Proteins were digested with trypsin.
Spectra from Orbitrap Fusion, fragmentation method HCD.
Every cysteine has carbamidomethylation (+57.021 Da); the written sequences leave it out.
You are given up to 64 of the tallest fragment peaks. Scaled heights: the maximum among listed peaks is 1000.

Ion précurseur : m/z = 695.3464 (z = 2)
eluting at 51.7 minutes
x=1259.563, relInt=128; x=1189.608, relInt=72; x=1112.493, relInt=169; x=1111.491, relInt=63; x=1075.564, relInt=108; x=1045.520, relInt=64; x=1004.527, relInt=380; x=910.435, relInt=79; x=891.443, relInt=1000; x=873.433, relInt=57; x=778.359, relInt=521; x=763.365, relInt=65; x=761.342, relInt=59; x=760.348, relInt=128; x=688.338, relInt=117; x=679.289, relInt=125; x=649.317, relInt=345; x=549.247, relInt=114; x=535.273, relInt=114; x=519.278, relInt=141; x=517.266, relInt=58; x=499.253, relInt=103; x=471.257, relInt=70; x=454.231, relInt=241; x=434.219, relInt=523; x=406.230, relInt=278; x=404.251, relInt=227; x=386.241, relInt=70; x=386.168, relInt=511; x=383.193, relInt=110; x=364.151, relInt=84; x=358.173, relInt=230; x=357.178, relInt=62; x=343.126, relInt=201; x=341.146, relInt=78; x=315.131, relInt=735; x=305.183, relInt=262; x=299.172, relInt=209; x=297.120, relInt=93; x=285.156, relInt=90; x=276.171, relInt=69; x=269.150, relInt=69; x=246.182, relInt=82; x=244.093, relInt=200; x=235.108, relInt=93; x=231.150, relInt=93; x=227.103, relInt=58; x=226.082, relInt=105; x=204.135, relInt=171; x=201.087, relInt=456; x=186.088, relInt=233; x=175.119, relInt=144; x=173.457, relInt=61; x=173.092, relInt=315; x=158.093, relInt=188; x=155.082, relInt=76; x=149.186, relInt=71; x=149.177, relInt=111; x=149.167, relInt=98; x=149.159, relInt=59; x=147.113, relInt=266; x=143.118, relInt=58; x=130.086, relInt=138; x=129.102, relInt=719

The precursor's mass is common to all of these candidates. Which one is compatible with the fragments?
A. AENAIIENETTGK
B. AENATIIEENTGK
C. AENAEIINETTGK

AENAIIENETTGK, listed as A.

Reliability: 99%
Interpreted peaks: 147.11 = y1, 204.14 = y2, 305.18 = y3, 406.23 = y4, 535.27 = y5, 649.32 = y6, 778.36 = y7, 891.44 = y8, 1004.53 = y9, 1075.56 = y10, 1189.61 = y11, 201.09 = b2, 315.13 = b3, 386.17 = b4, 499.25 = b5, 129.10 = y1-H2O, 130.09 = y1-NH3, 517.27 = y5-H2O, 760.35 = y7-H2O, 873.43 = y8-H2O, 297.12 = b3-H2O, 173.09 = a2, 358.17 = a4, 471.26 = a5, 158.09 = int(NA-CO), 186.09 = int(NA), 226.08 = int(EN-H2O), 244.09 = int(EN), 299.17 = int(NAI), 357.18 = int(IEN)